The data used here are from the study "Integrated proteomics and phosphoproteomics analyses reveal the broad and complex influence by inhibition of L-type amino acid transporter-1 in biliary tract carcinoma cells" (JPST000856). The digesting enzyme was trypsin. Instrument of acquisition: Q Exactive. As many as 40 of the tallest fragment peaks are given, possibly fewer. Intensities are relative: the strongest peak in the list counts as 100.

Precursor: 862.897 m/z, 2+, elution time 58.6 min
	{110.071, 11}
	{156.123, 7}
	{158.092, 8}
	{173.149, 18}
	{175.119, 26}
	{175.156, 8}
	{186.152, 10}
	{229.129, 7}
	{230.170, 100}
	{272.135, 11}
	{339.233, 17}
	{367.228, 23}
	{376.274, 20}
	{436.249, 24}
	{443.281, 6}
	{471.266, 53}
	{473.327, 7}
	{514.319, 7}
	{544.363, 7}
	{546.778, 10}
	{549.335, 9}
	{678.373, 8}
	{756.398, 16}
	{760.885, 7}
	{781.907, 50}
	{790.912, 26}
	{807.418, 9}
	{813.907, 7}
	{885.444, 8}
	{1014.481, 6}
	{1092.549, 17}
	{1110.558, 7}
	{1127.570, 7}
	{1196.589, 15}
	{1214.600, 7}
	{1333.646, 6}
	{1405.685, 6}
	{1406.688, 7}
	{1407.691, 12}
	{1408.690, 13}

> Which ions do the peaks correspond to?
175.12 is y1, 367.23 is b1, 158.09 is y1-NH3, 272.14 is y2-NH3, 471.27 is y4-CH4SO, 756.40 is y7-CH4SO, 885.44 is y8-CH4SO, 1014.48 is y9-CH4SO, 1127.57 is y10-CH4SO, 436.25 is b2-H3PO4, 549.34 is b3-H3PO4, 678.37 is b4-H3PO4, 807.42 is b5-H3PO4, 1092.55 is b8-H3PO4, 546.78 is b8-H3PO4++, 339.23 is a1, 813.91 is precursor-H3PO4++, 110.07 is imm(H), 230.17 is tag ion

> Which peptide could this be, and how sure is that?
- [+229.1629]-HS[+79.9663]LEEGLDM[+15.9949]VNR (confident)

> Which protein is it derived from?
PABIR family member 2 (PABIR2, Q7Z309), residues 57 to 68.

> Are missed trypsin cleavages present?
Missed cleavages: none.

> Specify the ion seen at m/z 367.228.
At m/z 367.228: b1, corresponding to the first residue (H), charge 1+.